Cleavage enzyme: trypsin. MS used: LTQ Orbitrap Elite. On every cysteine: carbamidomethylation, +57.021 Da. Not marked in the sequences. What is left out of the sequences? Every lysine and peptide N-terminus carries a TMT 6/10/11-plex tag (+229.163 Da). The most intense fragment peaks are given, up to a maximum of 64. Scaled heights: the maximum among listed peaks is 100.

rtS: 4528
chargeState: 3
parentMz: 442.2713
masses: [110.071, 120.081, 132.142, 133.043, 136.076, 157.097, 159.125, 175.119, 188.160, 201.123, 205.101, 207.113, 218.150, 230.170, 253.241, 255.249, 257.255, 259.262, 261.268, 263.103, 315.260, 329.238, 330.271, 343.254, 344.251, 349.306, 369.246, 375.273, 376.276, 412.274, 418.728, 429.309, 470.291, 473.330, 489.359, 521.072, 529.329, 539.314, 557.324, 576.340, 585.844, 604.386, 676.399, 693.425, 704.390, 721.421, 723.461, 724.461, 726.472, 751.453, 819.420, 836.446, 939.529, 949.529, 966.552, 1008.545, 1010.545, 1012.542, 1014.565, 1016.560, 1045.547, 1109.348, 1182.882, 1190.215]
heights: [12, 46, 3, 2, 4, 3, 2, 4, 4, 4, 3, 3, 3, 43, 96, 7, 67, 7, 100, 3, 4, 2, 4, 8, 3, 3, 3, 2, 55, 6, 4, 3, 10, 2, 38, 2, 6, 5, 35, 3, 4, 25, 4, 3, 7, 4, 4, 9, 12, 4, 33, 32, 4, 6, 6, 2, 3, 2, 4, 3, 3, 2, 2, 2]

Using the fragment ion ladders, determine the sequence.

The precursor appears at m/z 442.2713 with charge 3+; its neutral mass is 1323.792 Da.

y ions in order from the C-terminus, measured from water plus a proton (19.018):
y1 376.276: +357.258 = K(+229.16)
y2 489.359: +113.083 = L/I
y3 604.386: +115.027 = D
y4 751.453: +147.067 = F
y6 939.529: +188.076 = tentatively G + M, or S + T, order unknown
From the final y ion to the whole peptide (MH+): 385.27 = R with the terminal +229.16

b ladder, read from the N-terminal end, beginning with a proton (1.007):
b? 721.421: +720.414 = an unread stretch
b? 836.446: +115.025 = D
b? 949.529: +113.083 = L/I
MH+ - H2O - last b ion: 357.26 = K(+229.16)

Together the steps give R[gap 188.076]FDLK, with each open stretch written as its mass. Any L could be I.

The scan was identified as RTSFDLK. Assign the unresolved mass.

TS weighs 188.080, for the gap of 188.076.
Peptide mass: 1323.792 Da (calculated).

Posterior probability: 99%
Labelled peaks: 120.081: F immonium, 230.170: cleaved tag, 376.276: y1+, 418.728: b5++, 470.291: b2-NH3+, 489.359: y2+, 557.324: b3-NH3+, 604.386: y3+, 693.425: a4+, 704.390: b4-NH3+, 721.421: b4+, 751.453: y4+, 819.420: b5-NH3+, 836.446: b5+, 939.529: y6+, 949.529: b6+